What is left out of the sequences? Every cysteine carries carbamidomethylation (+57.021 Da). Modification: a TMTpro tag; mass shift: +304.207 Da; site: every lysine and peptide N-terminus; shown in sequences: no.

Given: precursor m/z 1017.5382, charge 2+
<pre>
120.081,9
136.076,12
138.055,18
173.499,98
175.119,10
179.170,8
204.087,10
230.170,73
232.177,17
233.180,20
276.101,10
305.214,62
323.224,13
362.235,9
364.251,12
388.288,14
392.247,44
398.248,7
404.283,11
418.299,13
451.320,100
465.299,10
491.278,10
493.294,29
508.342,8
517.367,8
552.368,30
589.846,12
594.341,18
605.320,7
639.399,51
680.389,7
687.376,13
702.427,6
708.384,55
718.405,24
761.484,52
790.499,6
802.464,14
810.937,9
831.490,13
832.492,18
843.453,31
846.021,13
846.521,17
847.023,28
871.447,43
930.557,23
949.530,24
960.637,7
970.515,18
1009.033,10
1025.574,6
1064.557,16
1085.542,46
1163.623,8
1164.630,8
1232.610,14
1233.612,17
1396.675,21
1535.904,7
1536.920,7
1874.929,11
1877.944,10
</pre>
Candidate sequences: {"STTNYVDFYSTK": 0.99}
Theoretical neutral mass: 2033.0603 Da | Explained intensity: 50% | Bond coverage: 11 of 11 | Measured neutral mass: 2033.062 Da | Residues the ladder does not order: none
Matched peaks:
m/z 120.08: immonium F
m/z 136.08: immonium Y
m/z 305.21: cleaved tag
m/z 364.25: a1
m/z 392.25: b1
m/z 451.32: y1
m/z 465.30: a2
m/z 493.29: b2
m/z 552.37: y2
m/z 594.34: b3
m/z 639.40: y3
m/z 680.39: a4
m/z 708.38: b4
m/z 802.46: y4
m/z 843.45: a5
m/z 871.45: b5
m/z 949.53: y5
m/z 970.52: b6
m/z 1064.56: y6
m/z 1085.54: b7
m/z 1163.62: y7
m/z 1164.63: y7 iso1
m/z 1232.61: b8
m/z 1233.61: b8 iso1

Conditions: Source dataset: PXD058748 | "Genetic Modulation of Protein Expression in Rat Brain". The analysed material came from Rattus norvegicus. Experimental condition: material: whole brain. The sample was digested using trypsin. Fragment spectra were generated by HCD and measured on Orbitrap Fusion.